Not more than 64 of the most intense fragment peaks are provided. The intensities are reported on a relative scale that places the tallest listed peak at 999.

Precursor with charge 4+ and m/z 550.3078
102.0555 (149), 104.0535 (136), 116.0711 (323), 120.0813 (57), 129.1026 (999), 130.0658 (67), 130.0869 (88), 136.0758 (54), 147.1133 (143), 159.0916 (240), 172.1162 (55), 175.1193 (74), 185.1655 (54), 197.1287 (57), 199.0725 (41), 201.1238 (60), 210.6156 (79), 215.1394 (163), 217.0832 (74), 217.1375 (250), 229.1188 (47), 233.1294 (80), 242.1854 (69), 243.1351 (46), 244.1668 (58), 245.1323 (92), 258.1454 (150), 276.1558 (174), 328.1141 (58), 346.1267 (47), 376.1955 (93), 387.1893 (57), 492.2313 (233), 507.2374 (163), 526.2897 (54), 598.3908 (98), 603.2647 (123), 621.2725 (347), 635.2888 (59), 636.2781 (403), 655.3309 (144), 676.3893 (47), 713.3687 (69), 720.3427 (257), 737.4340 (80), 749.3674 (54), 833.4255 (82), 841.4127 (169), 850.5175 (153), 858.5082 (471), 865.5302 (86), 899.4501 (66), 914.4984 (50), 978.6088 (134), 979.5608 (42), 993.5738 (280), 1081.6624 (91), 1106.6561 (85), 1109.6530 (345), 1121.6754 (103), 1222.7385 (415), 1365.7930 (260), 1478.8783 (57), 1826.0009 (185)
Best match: MLKPLGDRVVIE(+14.02)LVESEEK
How sure: good, 85%
Runners-up: none
Theoretical neutral mass: 2197.2028 Da
Mass error: -0.3 ppm
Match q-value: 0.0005
Observed mass: 2197.202 Da
Order not shown by the fragments: M1-L2, P4-V10, S16-E17
Annotation:
y1	147.1133
y2	276.1558
y4	492.2313
y5	621.2725
y6	720.3427
y7	833.4255
y16	1826.0009
b2	245.1323
b10	1109.6530
b11	1222.7385
b12	1365.7930
b13	1478.8783
y1-18	129.1026
y1-17	130.0869
y2-18	258.1454
y2-17^2	130.0658
y3-18	387.1893
y5-18	603.2647
a2	217.1375
a10	1081.6624
ES-18 internal	199.0725
VE-28 internal	201.1238
ES internal	217.0832
VE internal	229.1188
LK internal	242.1854
ESE-18 internal	328.1141
ESE internal	346.1267
imm(E)	102.0555
imm(M)	104.0535

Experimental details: Organism(s): Bacillus subtilis subsp. subtilis str. 168. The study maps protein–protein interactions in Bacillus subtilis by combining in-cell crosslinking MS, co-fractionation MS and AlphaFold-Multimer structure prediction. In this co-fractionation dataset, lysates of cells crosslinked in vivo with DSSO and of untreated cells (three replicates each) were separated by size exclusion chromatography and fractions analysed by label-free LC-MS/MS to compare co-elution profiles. Recorded for this sample: strain: 168. The digest was prepared with trypsin. Measured on Q Exactive.